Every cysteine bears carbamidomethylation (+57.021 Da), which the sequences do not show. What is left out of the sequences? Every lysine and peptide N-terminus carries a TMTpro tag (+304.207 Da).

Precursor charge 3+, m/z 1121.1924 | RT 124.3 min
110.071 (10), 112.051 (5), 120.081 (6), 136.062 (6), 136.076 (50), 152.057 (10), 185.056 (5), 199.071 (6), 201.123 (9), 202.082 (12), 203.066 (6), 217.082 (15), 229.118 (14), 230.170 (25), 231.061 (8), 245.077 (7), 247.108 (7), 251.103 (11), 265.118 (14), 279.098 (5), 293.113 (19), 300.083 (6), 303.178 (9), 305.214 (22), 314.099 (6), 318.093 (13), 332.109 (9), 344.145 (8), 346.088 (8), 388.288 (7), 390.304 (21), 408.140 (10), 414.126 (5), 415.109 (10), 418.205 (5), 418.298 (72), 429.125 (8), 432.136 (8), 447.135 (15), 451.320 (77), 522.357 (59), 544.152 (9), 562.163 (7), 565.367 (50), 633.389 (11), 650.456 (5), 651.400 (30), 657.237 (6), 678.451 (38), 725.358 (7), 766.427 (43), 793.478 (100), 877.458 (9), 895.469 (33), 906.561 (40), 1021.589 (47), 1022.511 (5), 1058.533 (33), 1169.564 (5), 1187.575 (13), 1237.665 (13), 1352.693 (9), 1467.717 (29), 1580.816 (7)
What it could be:
#1 IFLDLDTDDDLNSDDYEYEDEAK 0.99
Mods: only the fixed ones
Calculated mass: 3360.5542 Da
Error: +0.3 ppm
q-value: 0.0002
Protein: Ubiquitin carboxyl-terminal hydrolase 13 (USP13, Q92995)
Protein's organism: Homo sapiens
Residues whose order the peaks leave open: T7-D8, L11-Y16
Interpreted peaks:
110.071 10 ?
112.051 5 ?
120.081 6 imm. F
136.062 6 ?
136.076 50 imm. Y
152.057 10 ?
185.056 5 internal SD-H2O
199.071 6 internal DT-H2O
201.123 9 internal LD-CO
202.082 12 internal NS
203.066 6 internal SD
217.082 15 internal DT
229.118 14 internal LD
230.170 25 ?
231.061 8 internal DD
245.077 7 internal ED
247.108 7 ?
251.103 11 internal DY-CO
265.118 14 internal YE-CO
279.098 5 internal DY
293.113 19 internal YE
300.083 6 internal SDD-H2O
303.178 9 ?
305.214 22 cleaved tag
314.099 6 internal DTD-H2O
318.093 13 internal SDD
332.109 9 internal DTD
344.145 8 internal DLD
346.088 8 internal DDD
388.288 7 ?
390.304 21 a(1)
408.140 10 internal DYE
414.126 5 ?
415.109 10 ?
418.205 5 ?
418.298 72 b(1)
429.125 8 ?
432.136 8 internal NSDD
447.135 15 internal DTDD
451.320 77 y(1)
522.357 59 y(2)
544.152 9 ?
562.163 7 ?
565.367 50 b(2)
633.389 11 y(3)-H2O
650.456 5 a(3)
651.400 30 y(3)
657.237 6 ?
678.451 38 b(3)
725.358 7 ?
766.427 43 y(4)
793.478 100 b(4)
877.458 9 y(5)-H2O
895.469 33 y(5)
906.561 40 b(5)
1021.589 47 b(6)
1022.511 5 ?
1058.533 33 y(6)
1169.564 5 y(7)-H2O
1187.575 13 y(7)
1237.665 13 b(8)
1352.693 9 b(9)
1467.717 29 b(10)
1580.816 7 ?

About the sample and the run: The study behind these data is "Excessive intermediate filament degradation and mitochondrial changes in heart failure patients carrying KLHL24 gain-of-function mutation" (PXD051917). Species: Homo sapiens. The protease here was trypsin. Measured on Orbitrap Exploris 480 (HCD).